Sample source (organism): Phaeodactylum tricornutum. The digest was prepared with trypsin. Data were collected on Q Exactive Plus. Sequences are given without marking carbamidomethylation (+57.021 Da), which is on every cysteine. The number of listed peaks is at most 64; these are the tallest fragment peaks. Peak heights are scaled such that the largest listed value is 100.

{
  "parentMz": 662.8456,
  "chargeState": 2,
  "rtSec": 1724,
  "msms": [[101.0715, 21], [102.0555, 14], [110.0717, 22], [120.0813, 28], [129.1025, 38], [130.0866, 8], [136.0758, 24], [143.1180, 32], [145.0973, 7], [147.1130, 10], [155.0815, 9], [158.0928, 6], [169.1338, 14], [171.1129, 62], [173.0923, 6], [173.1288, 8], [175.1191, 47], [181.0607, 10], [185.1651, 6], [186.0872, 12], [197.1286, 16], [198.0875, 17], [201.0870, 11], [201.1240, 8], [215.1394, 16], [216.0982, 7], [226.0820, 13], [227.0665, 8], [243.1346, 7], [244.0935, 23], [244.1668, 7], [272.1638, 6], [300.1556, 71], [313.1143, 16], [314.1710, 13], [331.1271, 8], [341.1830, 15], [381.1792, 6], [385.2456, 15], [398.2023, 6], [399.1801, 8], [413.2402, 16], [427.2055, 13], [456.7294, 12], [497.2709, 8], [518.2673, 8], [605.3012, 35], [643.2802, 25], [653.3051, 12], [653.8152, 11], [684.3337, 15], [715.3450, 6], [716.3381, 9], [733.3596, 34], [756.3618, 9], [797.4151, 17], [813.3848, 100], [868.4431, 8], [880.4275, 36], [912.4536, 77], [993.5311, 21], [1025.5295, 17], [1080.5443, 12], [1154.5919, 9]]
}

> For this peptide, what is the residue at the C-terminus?
It is arginine (R).

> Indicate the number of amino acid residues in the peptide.
Peptide length = 12 residues.

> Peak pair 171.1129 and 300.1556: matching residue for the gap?
A gap of 129.0427 fits glutamate (E), residue mass 129.0426.

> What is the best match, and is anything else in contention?
* VAEIVGLSEHDR [0.99]

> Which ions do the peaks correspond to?
813.38 = y7, 912.45 = y8, 300.16 = b3, 171.11 = b2, 175.12 = y1, 143.12 = a2, 643.28 = y5, 110.07 = immonium H, 1025.53 = y9, 413.24 = b4, 215.14 = internal-EI-28, 385.25 = a4, 102.06 = immonium E, 427.21 = y3, 314.17 = internal-AEI, 456.73 = y8^2, 201.09 = internal-AE, 756.36 = y6, 201.12 = internal-LS, 173.13 = internal-LS-28, 243.13 = internal-EI, 173.09 = internal-AE-28, 158.09 = y1-17, 272.16 = a3
Apparently also in the isolation window: QDSLFQSTQNR (2+, m/z 662.32): 244.09 = b2, 331.13 = b3, 518.27 = y4, 605.30 = y5, 733.36 = y6, 880.43 = y7, 1080.54 = y9